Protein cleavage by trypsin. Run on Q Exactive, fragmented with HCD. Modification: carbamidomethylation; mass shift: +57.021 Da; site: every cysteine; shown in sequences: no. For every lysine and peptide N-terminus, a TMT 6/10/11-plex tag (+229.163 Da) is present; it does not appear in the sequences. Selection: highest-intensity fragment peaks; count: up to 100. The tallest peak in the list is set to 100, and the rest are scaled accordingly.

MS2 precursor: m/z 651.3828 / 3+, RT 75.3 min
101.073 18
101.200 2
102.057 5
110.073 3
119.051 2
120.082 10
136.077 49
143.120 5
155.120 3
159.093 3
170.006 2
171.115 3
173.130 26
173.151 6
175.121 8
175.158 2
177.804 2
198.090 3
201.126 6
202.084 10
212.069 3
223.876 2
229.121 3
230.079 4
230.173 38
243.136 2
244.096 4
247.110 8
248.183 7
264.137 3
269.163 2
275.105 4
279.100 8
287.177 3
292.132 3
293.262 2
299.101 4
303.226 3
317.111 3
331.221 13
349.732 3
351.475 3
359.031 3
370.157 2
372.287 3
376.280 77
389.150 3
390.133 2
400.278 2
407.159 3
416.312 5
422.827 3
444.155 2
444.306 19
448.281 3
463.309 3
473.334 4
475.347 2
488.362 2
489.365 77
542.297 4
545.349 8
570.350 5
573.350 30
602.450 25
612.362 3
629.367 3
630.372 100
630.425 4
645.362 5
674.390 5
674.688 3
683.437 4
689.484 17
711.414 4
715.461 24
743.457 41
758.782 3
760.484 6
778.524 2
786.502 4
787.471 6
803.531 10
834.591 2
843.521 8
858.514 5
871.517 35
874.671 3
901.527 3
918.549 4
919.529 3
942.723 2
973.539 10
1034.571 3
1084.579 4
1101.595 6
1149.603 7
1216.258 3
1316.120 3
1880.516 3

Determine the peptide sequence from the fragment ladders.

Given a precursor m/z of 651.3828 and a charge of 3+, the neutral mass equals 1951.127 Da.

y ions read from the C-terminal end; the starting point is water plus a proton (19.018):
y1 376.280: +357.262 = K(+229.16)
y2 489.365: +113.085 = L/I
y3 602.450: +113.085 = L/I
y4 689.484: +87.034 = S
y5 803.531: +114.047 = N
y6 918.549: +115.018 = D
What is left from the last y ion to MH+: 1033.58 = a gap (residues unknown)

b ladder from the N-terminus, baseline proton = 1.007:
b1 331.221: +330.214 = T with the terminal +229.16
b2 444.306: +113.085 = L/I
b3 573.350: +129.044 = E
b4 630.372: +57.022 = G
b5 743.457: +113.085 = L/I
b6 871.517: +128.060 = Q
b8 1149.603: +278.086 = a gap that fits D + Y, or M + M(+15.99) (order open)

From b 871.517, y 918.549 and the neutral mass: 163.08 = Y

Sequence matched: TLEGIQYDNSLLK (theoretical mass 1951.103 Da). The mass differences alone cannot distinguish L from I.

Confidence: 99%
Fragment annotation: 101.07 (immonium Q), 102.06 (immonium E), 136.08 (immonium Y), 143.12 (internal-GI-CO), 171.12 (internal-GI), 173.13 (internal-SL-CO), 201.13 (internal-SL), 202.08 (internal-NS), 230.08 (internal-DN), 230.17 (intact tag), 243.14 (internal-LE), 264.14 (internal-QY-CO), 279.10 (internal-YD), 292.13 (internal-QY), 299.10 (internal-DNS-H2O), 303.23 (a1), 317.11 (internal-DNS), 331.22 (b1), 376.28 (y1), 407.16 (internal-QYD), 416.31 (a2), 444.31 (b2), 489.37 (y2), 573.35 (b3), 602.45 (y3), 612.36 (b4-H2O), 630.37 (b4), 689.48 (y4), 715.46 (a5), 743.46 (b5), 786.50 (y5-NH3), 803.53 (y5), 843.52 (a6), 871.52 (b6), 901.53 (y6-NH3), 918.55 (y6), 1149.60 (b8)